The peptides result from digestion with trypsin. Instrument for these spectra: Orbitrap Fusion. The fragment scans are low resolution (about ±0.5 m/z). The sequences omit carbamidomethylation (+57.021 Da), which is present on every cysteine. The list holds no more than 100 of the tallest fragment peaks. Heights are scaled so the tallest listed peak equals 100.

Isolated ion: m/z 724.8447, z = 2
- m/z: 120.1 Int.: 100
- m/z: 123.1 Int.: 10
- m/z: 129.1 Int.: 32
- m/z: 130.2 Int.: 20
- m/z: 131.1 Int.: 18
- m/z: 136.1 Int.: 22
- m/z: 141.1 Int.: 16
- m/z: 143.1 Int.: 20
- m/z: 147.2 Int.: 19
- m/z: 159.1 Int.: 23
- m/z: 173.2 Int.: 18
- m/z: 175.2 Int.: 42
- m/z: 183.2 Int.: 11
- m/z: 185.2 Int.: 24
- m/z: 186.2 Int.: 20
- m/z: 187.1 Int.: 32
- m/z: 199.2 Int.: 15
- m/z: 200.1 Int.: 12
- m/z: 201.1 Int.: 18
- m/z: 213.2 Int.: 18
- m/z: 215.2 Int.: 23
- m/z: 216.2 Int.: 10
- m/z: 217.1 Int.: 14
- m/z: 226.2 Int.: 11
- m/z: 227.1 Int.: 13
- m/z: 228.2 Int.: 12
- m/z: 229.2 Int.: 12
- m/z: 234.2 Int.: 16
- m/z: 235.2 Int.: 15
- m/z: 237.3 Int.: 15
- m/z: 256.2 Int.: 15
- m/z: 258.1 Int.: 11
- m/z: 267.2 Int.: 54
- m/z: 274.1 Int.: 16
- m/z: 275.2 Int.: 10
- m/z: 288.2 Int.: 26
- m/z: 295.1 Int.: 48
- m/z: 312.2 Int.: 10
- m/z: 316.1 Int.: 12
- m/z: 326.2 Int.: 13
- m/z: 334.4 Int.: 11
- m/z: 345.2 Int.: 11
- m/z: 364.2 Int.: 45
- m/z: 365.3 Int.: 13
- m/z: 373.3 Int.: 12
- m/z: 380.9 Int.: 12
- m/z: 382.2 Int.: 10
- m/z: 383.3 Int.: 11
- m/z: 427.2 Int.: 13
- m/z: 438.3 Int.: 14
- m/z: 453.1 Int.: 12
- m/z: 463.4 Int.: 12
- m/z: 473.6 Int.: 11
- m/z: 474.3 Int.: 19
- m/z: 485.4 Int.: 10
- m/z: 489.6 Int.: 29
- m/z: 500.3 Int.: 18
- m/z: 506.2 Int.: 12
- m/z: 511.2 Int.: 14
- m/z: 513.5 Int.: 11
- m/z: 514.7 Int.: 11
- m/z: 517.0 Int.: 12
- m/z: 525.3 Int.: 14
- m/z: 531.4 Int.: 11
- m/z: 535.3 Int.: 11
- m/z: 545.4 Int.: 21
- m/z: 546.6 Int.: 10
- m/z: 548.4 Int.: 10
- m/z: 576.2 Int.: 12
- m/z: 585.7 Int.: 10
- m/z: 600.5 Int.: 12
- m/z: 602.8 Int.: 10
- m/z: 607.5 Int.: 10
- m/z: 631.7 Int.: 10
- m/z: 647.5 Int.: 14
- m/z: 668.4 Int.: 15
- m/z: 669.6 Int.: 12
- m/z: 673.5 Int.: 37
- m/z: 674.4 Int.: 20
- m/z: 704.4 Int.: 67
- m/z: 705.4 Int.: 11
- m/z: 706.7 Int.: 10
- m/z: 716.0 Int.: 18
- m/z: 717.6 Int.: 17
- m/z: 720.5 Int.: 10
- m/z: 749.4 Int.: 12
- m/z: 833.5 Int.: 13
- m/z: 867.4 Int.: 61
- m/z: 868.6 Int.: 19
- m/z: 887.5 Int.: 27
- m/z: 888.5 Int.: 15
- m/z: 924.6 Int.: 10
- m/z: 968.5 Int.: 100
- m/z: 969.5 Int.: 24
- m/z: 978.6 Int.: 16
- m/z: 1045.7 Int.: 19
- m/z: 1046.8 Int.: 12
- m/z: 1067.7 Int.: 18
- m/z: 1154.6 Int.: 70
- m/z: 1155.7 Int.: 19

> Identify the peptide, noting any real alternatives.
1) FFSVTYGANTGER (near certain)

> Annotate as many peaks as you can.
imm Y: 136.1
y1: 175.2
a2: 267.2
b2: 295.1
b3-H2O: 364.2
b3-H2O M+1: 365.3
b3: 382.2
y5: 576.2
y6: 647.5
y7: 704.4
y7 M+1: 705.4
prec-H2O^2: 716.0
y8: 867.4
y8 M+1: 868.6
y9: 968.5
y10: 1067.7
y11: 1154.6
y11 M+1: 1155.7

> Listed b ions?
b2 and b3.

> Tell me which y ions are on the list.
y1, y5, y6, y7, y8, y9, y10 and y11.

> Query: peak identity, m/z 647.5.
The m/z 647.5 peak is y6, meaning the last 6 residues (ANTGER), charge 1+.

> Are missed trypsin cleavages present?
The peptide contains none.